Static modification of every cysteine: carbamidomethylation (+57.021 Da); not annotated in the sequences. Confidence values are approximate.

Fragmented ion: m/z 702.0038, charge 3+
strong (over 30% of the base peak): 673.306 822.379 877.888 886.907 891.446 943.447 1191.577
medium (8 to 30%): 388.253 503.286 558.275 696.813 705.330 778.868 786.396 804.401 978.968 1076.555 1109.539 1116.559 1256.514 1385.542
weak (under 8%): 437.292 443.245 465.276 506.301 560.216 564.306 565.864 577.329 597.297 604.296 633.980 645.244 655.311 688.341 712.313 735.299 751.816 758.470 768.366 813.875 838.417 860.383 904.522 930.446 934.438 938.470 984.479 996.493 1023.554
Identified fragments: y3 +LQK (388.253); y4 +D (503.286); y7 +TAE (804.401); y8 +S (891.446); y10 +GK (1076.555); y11 +D (1191.577); y12++ +W(diox) (705.330); y13++ +F (778.868); y14++ +S (822.379); y15++ +E (886.907); y16++ +L (943.447); y17++ +A (978.968); y7-H2O (786.396); y12-NH3++ (696.813); y14-NH3++ (813.875); y15-H2O++ (877.888); y16-H2O++ (934.438)
Putative peptide: FALESFW(diox)DGKSTAEDLQK
Estimated probability: 0.90
Mods: dioxidation on W7 | Molecular formula: C94H138N22O33 | Theoretical neutral mass: 2102.9797 Da | Error: +4.7 ppm | Explained intensity: 68% | Bond coverage: 12 of 17 | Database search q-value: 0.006 | Order taken from the database: G9-K10, T12-E14, L16-K18

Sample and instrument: Species of origin: Arabidopsis thaliana. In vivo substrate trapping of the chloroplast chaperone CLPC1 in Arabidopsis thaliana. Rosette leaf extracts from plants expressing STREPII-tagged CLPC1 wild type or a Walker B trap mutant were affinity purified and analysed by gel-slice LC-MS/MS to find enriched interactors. Digestion was done with trypsin. Acquired on Q Exactive.